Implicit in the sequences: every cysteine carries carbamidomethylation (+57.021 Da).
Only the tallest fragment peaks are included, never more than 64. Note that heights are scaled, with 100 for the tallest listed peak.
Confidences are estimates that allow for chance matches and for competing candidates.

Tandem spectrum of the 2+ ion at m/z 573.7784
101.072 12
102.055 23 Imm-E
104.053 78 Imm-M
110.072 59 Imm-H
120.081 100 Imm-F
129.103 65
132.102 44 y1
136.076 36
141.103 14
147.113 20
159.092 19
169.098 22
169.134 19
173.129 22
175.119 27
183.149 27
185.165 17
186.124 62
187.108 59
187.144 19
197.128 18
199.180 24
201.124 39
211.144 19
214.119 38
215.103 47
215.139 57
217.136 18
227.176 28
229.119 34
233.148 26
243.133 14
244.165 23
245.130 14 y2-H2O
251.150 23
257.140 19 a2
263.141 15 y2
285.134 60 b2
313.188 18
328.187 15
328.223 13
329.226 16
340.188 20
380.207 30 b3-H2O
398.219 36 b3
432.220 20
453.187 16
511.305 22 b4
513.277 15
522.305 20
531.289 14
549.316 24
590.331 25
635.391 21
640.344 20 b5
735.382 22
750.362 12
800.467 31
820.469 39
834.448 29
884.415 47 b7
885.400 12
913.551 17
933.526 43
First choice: HFILEEDML (confident, 99%)
Mods: none
Chemical formula: C52H79N11O16S
Calculated mass: 1145.5427 Da
Source protein: Glycine--tRNA ligase 1, mitochondrial (GRS1, P38088)
Protein's organism: Saccharomyces cerevisiae
Cleavage: one end was not made by the enzyme
Residues whose order the peaks leave open: H1-F2, E6-D7

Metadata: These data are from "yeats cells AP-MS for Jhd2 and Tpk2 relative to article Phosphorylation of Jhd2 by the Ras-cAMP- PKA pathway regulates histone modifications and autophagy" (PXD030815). This one is from Saccharomyces cerevisiae. Conditions of this sample: material: affinity-purified protein complexes from cell lysate; medium: YPD rich medium; time: grown to OD600 1.0; extract: anti-FLAG or IgG bead affinity purification, on-bead trypsin digest. Digested with trypsin. Mass spectrometer Q Exactive HF, fragmentation HCD.